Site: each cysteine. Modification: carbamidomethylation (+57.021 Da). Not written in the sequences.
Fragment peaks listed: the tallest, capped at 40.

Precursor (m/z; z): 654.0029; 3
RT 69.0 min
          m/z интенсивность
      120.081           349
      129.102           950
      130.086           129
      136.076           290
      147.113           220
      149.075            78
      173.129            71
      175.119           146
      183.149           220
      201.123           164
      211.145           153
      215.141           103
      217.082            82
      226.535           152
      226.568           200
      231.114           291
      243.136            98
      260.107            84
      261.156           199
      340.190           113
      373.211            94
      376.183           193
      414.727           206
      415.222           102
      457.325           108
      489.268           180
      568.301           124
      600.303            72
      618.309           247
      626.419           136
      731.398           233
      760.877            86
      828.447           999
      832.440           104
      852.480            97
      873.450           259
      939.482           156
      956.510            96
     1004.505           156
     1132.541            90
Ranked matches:
1. MKIGNISEMQPLEIDGGK (confidence 0.99)
Bonds covered: 9 of 17
From protein: Cupin domain-containing protein (Ferpe_1251, H9UCU3)
Location: 1-18
Precursor neutral mass: 1958.987 Da
Interpreted peaks: 828.447 y8, 129.102 y1-H2O, 873.450 b8, 618.309 y6, 731.398 y7, 183.149 int PL-CO, 147.113 y1, 414.727 y8²⁺, 261.156 y3, 376.183 y4, 489.268 y5, 201.123 int IS, 1004.505 b9, 939.482 y9-NH3, 211.145 int PL, 130.086 y1-NH3, 568.301 int PLEID, 340.190 int PLE, 215.141 int LE-CO, 243.136 int LE, 956.510 y9, 1132.541 b10, 260.107 int MQ, 217.082 int SE, 600.303 y6-H2O, 173.129 int IS-CO

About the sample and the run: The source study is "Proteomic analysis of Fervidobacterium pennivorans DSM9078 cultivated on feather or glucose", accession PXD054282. Species of origin: Fervidobacterium pennivorans DSM 9078. The study asks which enzymes the thermophilic anaerobe Fervidobacterium pennivorans DSM 9078 uses to degrade chicken feather keratin. Cells were grown with feather or glucose as the sole carbon source, and both the cellular proteome and the exoproteome were analysed by label-free shotgun proteomics. Conditions of this sample: strain: DSM 9078; genome: CP003260. Digestion: trypsin. Acquisition was done on Orbitrap Exploris 480.